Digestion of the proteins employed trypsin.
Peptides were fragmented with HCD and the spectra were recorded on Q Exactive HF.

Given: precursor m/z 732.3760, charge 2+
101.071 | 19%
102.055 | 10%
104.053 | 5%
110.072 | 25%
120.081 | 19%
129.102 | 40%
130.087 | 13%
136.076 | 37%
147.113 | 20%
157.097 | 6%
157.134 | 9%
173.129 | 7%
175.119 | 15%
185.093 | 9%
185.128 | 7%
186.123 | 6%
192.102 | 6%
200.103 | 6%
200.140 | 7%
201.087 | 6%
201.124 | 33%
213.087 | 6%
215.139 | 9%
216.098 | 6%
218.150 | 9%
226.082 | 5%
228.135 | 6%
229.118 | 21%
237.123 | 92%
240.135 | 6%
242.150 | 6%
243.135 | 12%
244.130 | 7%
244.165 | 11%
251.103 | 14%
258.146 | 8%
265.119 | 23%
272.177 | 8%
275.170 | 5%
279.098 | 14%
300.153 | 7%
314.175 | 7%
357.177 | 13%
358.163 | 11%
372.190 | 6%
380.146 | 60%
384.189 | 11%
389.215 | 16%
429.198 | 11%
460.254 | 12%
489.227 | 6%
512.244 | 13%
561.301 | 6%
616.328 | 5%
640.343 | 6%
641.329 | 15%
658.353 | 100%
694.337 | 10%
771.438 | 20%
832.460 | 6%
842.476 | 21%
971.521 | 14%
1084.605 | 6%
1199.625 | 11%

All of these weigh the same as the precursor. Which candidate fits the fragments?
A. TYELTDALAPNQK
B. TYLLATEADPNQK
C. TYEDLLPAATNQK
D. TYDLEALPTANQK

Option D: TYDLEALPTANQK.

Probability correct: 0.99
Peak annotations: imm(Q) (101.071) | imm(E) (102.055) | y1-H2O (129.102) | y1-NH3 (130.087) | imm(Y) (136.076) | y1 (147.113) | internal-AL-CO (157.134) | internal-AL (185.128) | internal-EA (201.087) | internal-DL-CO (201.124) | internal-LE-CO (215.139) | internal-DL (229.118) | a2 (237.123) | internal-LE (243.135) | internal-YD-CO (251.103) | y2-NH3 (258.146) | b2 (265.119) | y2 (275.170) | internal-YD (279.098) | internal-DLE (358.163) | y3-NH3 (372.190) | b3 (380.146) | internal-PTAN (384.189) | y3 (389.215) | internal-DLEA (429.198) | y4 (460.254) | internal-PTANQ (512.244) | y5 (561.301) | y6-H2O (640.343) | y6-NH3 (641.329) | y6 (658.353) | y7 (771.438) | y8 (842.476) | y9 (971.521) | y10 (1084.605) | y11 (1199.625)